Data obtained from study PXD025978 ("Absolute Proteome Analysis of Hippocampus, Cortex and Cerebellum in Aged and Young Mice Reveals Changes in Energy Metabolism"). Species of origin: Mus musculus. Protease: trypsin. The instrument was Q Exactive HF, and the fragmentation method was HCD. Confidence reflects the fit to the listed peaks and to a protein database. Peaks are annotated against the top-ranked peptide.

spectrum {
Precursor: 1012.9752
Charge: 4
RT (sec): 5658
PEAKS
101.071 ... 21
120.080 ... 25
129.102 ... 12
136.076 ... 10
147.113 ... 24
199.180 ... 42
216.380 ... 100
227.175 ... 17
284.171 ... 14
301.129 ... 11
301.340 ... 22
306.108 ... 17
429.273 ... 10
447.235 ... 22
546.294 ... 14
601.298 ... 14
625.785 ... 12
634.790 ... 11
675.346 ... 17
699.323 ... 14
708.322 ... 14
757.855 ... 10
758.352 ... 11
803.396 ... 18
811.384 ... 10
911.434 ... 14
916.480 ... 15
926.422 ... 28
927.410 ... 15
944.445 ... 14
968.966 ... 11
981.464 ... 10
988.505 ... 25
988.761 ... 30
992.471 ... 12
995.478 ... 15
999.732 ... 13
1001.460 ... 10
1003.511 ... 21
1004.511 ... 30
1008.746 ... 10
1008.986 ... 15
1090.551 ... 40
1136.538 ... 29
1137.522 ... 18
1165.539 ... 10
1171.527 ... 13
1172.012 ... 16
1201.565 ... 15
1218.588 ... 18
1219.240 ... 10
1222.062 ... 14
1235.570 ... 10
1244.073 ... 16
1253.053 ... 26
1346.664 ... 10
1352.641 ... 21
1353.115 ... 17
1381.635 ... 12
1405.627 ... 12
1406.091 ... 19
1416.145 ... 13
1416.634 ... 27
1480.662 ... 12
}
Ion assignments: y1 at 147.113; y2 at 284.171; y3 at 447.235; y4 at 546.294; y5 at 675.346; y6 at 803.396; y7 at 916.480; y8 at 1003.511; y9 at 1090.551; y10 at 1218.588; y12 at 1346.664; y19 2+ at 981.464; b7 at 811.384; b8 at 926.422; b12 2+ at 634.790; b13 2+ at 708.322; b14 2+ at 757.855; b21 2+ at 1136.538; b24 2+ at 1244.073; b28 2+ at 1416.145; b28 3+ at 944.445; b35 3+ at 1201.565; y1-H2O at 129.102; y10-NH3 2+ at 601.298; b12-H2O 2+ at 625.785; b13-H2O 2+ at 699.323; b24-NH3 2+ at 1235.570; internal YH at 301.129; immonium Q at 101.071; immonium F at 120.080; immonium Y at 136.076; b14 2+ 13C at 758.352
Best match: GPQLFHMDPSGTFVQCDARAIGSASEGAQSSLQEVYHK
Match confidence: 99%
Modified residues: none
Calculated monoisotopic mass: 4047.8843 Da
Error: -3.1 ppm
Bonds covered: 19 of 37
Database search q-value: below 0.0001
Protein match: Proteasome subunit alpha type-5 (Psma5, Q9Z2U1)
Order not fixed by the main ion series: G1-M7, P9-T12, Q15-R19, A20-I21, G22-A24, S25-E26, G27-A28